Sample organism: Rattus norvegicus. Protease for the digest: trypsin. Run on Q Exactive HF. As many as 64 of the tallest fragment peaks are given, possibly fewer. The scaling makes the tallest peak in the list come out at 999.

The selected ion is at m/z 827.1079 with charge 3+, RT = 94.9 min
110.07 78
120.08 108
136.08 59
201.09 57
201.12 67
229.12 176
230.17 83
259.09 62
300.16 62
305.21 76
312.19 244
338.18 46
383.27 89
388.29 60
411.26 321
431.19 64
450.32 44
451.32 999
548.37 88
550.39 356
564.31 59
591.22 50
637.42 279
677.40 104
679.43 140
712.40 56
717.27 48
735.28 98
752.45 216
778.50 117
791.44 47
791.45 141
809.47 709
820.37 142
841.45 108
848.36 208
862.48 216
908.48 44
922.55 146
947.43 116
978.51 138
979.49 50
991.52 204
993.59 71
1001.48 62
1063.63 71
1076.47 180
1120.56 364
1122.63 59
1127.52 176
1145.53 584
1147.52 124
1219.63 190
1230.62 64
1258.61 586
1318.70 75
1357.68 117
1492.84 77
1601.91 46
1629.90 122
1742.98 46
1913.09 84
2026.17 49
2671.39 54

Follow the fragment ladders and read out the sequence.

With a charge of 3+, the precursor at m/z 827.1079 amounts to 2478.302 Da as a neutral molecule.

Stepping through the y ions from the C-terminus, beginning from water plus a proton (19.018):
y1 451.32: +432.30 = K(+304.21)
y2 550.39: +99.07 = V
y3 637.42: +87.03 = S
y4 752.45: +115.03 = D
y5 809.47: +57.02 = G
y6 922.55: +113.08 = L/I
y7 993.59: +71.04 = A
y8 1122.63: +129.04 = E
Final y -> MH+: 1356.68 = residues left unassigned

We read the b series from the N-terminus, starting from a proton (1.007):
b ion 312.19: +311.18 = residues left unassigned
b ion 411.26: +99.07 = V
b ion 712.40: +301.14 = residues left unassigned
b ion 841.45: +129.05 = E
b ion 1001.48: +160.03 = C(+57.02)
b ion 1145.53: +144.05 = perhaps G + S (order unknown)
b ion 1258.61: +113.08 = L/I
b ion 1357.68: +99.07 = V

Result: [311.18]V[301.14]EC(+57.02)[144.05]LVEALGDSVK(+304.21), incomplete where a mass is shown. L stands for leucine or isoleucine, which have the same mass.

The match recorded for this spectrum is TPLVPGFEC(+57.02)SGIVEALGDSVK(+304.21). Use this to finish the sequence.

The gap of 311.18 is TPL, calculated 311.185.
The gap of 301.14 is PGF, calculated 301.143.
The gap of 144.05 is SG, calculated 144.053.
Peptide mass: 2478.300 Da (calculated).

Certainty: 99%
Assigned peaks:
* 451.32 = y1
* 550.39 = y2
* 637.42 = y3
* 752.45 = y4
* 809.47 = y5
* 922.55 = y6
* 993.59 = y7
* 1122.63 = y8
* 312.19 = b3
* 411.26 = b4
* 712.40 = b7
* 841.45 = b8
* 1001.48 = b9
* 1145.53 = b11
* 1258.61 = b12
* 1357.68 = b13
* 1127.52 = b11-H2O
* 383.27 = a4
* 1230.62 = a12
* 201.09 = int. EA
* 201.12 = int. VE-CO
* 229.12 = int. VE
* 300.16 = int. VEA
* 431.19 = int. PGFE
* 591.22 = int. PGFEC(+57.02)
* 120.08 = immonium F
* 305.21 = cleaved tag